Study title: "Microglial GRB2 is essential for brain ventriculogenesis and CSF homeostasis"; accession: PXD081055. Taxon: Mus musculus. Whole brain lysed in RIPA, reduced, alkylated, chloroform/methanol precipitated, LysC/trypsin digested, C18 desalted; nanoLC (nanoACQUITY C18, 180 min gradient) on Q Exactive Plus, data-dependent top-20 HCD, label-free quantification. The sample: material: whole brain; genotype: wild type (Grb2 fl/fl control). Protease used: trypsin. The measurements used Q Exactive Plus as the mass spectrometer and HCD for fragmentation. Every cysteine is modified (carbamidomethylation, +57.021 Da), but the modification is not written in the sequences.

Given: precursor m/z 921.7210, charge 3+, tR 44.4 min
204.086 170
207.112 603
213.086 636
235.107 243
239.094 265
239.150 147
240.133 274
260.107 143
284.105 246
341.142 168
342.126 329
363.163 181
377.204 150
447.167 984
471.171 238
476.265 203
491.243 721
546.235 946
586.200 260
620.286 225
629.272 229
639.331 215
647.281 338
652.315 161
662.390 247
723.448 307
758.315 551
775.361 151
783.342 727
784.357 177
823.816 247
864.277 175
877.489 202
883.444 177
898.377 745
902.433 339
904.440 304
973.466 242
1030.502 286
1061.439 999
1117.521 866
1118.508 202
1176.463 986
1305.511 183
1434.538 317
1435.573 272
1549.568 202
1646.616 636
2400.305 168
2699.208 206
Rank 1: AYQKPENAAGSPDEEDYDYESQEK 0.99
Mods: none
Calculated monoisotopic mass: 2762.1467 Da
Precursor mass error: -2.0 ppm
Explained intensity: 58%
Bond coverage: 15 of 23
Specificity: one end was not made by the enzyme
Residues the ladder does not order: A1-Y2, K4-A8, S21-K24
Matched peaks: a2+ at 207.112, internal PD at 213.086, b2+ at 235.107, internal PEN at 341.142, internal PDE at 342.126, b3+ at 363.163, internal PDEE at 471.171, y4+ at 491.243, internal PDEED at 586.200, y5+ at 620.286, y6+ at 783.342, y13++ at 823.816, y7+ at 898.377, b8+ at 902.433, b9+ at 973.466, b10+ at 1030.502, y8+ at 1061.439, b11+ at 1117.521, y9+ at 1176.463, y10+ at 1305.511, y11+ at 1434.538, y12+ at 1549.568, y13+ at 1646.616